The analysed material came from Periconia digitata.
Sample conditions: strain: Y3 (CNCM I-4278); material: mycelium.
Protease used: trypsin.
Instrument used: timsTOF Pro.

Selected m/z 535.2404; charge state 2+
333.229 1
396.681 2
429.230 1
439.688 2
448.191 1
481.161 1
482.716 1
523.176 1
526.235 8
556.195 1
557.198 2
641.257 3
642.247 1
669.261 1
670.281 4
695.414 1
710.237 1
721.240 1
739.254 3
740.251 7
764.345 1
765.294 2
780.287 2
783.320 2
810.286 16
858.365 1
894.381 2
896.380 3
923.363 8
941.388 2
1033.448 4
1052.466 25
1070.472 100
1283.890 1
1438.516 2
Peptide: SAELIGDAIK plus an iron(III) ion in place of three protons (+52.911 Da), site not determined (prob. 40%); else none of these (prob. 60%)
Precursor neutral mass: 1068.466 Da
Matched peaks:
| m/z | ion |
|---|---|
| 556.195 | y(5) |
| 739.254 | b(7) |
| 810.286 | b(8) |
| 923.363 | b(9) |
| 481.161 | y(4)-H2O |
| 764.345 | y(7)-H2O |
| 894.381 | y(8)-NH3 |
| 482.716 | y(9)-H2O++ |
| 721.240 | b(7)-H2O |
| 526.235 | precursor-H2O++ |